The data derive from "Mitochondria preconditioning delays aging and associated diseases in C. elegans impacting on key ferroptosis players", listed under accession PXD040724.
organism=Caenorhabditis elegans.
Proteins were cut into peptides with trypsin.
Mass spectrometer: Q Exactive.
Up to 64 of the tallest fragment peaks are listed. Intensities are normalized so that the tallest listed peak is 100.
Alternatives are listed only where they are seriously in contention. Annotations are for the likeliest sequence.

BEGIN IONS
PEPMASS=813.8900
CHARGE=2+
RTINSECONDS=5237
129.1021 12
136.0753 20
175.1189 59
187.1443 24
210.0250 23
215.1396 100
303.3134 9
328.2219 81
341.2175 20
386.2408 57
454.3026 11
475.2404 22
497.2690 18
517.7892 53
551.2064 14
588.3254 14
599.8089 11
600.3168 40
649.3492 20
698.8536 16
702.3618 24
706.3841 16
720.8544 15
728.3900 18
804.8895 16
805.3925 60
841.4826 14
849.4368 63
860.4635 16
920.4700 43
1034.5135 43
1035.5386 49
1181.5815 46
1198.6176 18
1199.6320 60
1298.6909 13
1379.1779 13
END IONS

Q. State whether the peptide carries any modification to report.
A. No, there is none to report.

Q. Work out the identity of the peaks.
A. 136.08 -> imm Y, 175.12 -> y1, 475.24 -> y3, 588.33 -> y4, 702.36 -> y5, 720.85 -> y12^2, 849.44 -> y6, 920.47 -> y7, 1034.51 -> y8, 1181.58 -> y9

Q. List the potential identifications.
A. GETGTFNAFNIYHR, probability 99%

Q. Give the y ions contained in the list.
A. y1, y3, y4, y5, y6, y7, y8, y9 and y12.

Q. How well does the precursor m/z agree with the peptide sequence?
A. The theoretical m/z is 813.8866, which gives an error of +4.2 ppm.

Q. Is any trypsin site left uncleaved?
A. Zero.